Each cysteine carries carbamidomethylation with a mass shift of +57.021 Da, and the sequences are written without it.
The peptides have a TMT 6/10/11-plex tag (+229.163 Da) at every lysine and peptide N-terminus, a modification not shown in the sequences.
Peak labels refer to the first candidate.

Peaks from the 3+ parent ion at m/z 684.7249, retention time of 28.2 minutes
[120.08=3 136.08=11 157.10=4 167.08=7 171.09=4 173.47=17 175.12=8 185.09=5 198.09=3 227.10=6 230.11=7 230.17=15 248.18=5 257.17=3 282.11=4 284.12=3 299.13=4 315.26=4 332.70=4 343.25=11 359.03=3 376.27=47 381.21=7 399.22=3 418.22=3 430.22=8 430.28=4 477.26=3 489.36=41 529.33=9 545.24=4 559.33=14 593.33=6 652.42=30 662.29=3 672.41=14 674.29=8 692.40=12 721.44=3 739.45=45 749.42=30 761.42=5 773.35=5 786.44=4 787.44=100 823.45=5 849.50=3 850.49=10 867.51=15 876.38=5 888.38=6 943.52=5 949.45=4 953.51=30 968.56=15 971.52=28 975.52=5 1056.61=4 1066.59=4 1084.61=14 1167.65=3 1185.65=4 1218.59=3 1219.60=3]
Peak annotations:
imm(Y)	136.08
internal-PS-CO	157.10
internal-PS-H2O	167.08
internal-PS	185.09
internal-TQ	230.11
tag ion	230.17
y1	376.27
internal-PSLT	399.22
b2	430.28
y2	489.36
b3	559.33
y3	652.42
b4	672.41
y4-H2O	721.44
y4	739.45
b5	787.44
y5-H2O	849.50
y5-NH3	850.49
y5	867.51
a7	943.52
b7-H2O	953.51
y6	968.56
b7	971.52
a8	1056.61
b8-H2O	1066.59
b8	1084.61
b9-H2O	1167.65
b9	1185.65
Possible sequences:
- SIELDPSLTQSYIK (confidence 99%)
PTMs: only the fixed ones | Chemical formula: C87[13C]8H156N18[15N]2O29 | Protein match: Mitochondrial import receptor subunit-like protein (CTHT_0062880, G0SE88) | Measured neutral mass: 2051.153 Da | Order not fixed by the main ion series: S1-I2, P6-S7

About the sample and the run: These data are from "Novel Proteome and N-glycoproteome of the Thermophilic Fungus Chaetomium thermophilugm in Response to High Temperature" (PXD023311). Origin (species): Thermochaetoides thermophila. Sample details: strain: CGMCC 3.17990; material: mycelium; medium: CCM medium; time: 3 days growth; temperature: 30, 50 and 55 °C mixed in one TMT set; fraction: 6. Proteins were digested with trypsin. The fragmentation method was HCD, and the measurements were made on Q Exactive Plus.